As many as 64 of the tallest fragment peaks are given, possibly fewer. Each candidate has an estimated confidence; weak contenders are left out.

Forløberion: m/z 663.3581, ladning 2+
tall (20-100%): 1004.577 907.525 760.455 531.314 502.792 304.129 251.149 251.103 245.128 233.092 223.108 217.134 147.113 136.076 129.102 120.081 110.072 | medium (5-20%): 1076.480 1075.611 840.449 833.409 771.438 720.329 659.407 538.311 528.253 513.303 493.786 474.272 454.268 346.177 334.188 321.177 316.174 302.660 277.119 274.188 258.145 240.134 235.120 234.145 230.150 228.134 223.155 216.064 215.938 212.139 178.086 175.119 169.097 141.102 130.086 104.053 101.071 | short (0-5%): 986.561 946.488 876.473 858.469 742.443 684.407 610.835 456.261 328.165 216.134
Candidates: {"YSAPFTKPLSSK": 0.99}
Modified residues: none | Molecular formula: C62H96N14O18 | Intensity explained: 79% | Backbone bonds with an ion: 9 of 11 | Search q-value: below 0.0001 | Measured neutral mass: 1324.702 Da
Matched peaks:
233.092,b2-H2O
136.076,immonium Y
502.792,y9++
531.314,y5
1004.577,y9
129.102,y1-H2O
760.455,y7
304.129,b3-H2O
217.134,int PF-CO
907.525,y8
147.113,y1
251.103,b2
223.108,a2
245.128,int PF
120.081,immonium F
659.407,y6
130.086,y1-NH3
493.786,y9-H2O++
346.177,int PFT
538.311,y10++
321.177,y3
234.145,y2
230.150,int TK
474.272,int PFTK
141.102,int AP-CO
169.097,int AP
454.268,y8++
513.303,y5-H2O
1075.611,y10
212.139,int TK-H2O
684.407,int PFTKPL
328.165,int PFT-H2O
216.134,y2-H2O
742.443,y7-H2O
986.561,y9-H2O

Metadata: Sample source (organism): Echinococcus multilocularis. Recorded for this sample: material: metacestode vesicle tissue; method: nanoLC C18, Q Exactive, data-dependent label-free. Protease: trypsin. Fragmentation technique: HCD.